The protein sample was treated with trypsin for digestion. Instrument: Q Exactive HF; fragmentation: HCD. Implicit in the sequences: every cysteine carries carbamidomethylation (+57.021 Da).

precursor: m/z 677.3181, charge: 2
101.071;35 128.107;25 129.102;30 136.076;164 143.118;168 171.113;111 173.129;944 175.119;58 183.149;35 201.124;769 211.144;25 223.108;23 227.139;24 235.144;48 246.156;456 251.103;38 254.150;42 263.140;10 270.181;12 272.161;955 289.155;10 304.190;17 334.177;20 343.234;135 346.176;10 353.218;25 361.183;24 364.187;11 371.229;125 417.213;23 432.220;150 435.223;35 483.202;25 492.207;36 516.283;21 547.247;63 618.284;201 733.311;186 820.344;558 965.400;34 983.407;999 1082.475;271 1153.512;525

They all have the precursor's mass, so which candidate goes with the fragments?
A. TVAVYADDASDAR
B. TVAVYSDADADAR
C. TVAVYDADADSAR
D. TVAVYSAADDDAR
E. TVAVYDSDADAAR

TVAVYSDADADAR, candidate B. Matched b and y ions stand at 11 for A, 15 for B, 10 for C, 12 for D and 12 for E.

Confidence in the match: 0.99
Identified fragments: 136.076: immonium Y, 143.118: int(VA-CO), 171.113: int(VA), 173.129: a2, 175.119: y1, 201.124: b2, 223.108: int(YS-CO), 235.144: int(VY-CO), 246.156: y2, 251.103: int(YS), 254.150: b3-H2O, 263.140: int(VY), 270.181: int(VAV), 272.161: b3, 334.177: int(AVY), 343.234: a4, 353.218: b4-H2O, 361.183: y3, 371.229: b4, 432.220: y4, 483.202: y9-H2O++, 492.207: y9++, 516.283: b5-H2O, 547.247: y5, 618.284: y6, 733.311: y7, 820.344: y8, 965.400: y9-H2O, 983.407: y9, 1082.475: y10, 1153.512: y11